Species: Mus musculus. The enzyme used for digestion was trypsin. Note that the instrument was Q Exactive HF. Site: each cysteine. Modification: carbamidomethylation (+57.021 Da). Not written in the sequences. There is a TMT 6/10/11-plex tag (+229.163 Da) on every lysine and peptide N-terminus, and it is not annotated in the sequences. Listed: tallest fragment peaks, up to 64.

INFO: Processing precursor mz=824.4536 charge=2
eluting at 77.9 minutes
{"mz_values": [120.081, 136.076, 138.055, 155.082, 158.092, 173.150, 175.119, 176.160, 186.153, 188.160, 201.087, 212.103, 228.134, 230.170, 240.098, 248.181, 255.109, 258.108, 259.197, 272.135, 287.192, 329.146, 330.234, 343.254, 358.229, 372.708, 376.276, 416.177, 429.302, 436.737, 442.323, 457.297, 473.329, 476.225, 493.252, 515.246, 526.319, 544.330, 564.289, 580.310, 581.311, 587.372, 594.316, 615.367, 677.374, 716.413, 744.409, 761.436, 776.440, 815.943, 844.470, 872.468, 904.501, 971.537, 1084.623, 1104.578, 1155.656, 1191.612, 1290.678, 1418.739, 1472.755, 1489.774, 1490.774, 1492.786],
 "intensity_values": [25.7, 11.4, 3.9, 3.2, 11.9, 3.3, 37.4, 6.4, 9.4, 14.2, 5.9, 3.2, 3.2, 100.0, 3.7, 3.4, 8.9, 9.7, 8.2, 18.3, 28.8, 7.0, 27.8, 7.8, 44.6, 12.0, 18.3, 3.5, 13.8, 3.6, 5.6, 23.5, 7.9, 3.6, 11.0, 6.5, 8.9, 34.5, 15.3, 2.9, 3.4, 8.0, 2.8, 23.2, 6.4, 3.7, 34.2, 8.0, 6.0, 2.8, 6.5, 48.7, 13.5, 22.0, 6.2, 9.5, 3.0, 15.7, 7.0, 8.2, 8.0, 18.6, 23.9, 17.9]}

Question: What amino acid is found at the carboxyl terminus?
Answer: R, that is, arginine.

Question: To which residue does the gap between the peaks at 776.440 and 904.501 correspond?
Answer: The two peaks differ by 128.061; this matches glutamine (Q), residue mass 128.059.

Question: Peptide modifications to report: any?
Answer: Modifications to report: none.

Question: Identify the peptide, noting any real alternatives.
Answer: GAVSAEQVIAGFNR
Match confidence: firm

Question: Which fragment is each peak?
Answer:
120.08 Imm-F
158.09 y1-NH3
175.12 y1
201.09 int. AE
228.13 int. QV
230.17 intact tag
240.10 int. EQ-H2O
258.11 int. EQ
259.20 a1
272.14 y2-NH3
287.19 b1
329.15 int. AEQ
330.23 a2
358.23 b2
416.18 int. SAEQ
429.30 a3
457.30 b3
476.23 y4-NH3
493.25 y4
526.32 b4-H2O
544.33 b4
564.29 y5
587.37 a5
615.37 b5
677.37 y6
716.41 a6
744.41 b6
776.44 y7
815.94 precursor-NH3++
844.47 a7
872.47 b7
904.50 y8
971.54 b8
1084.62 b9
1104.58 y10
1155.66 b10
1191.61 y11
1290.68 y12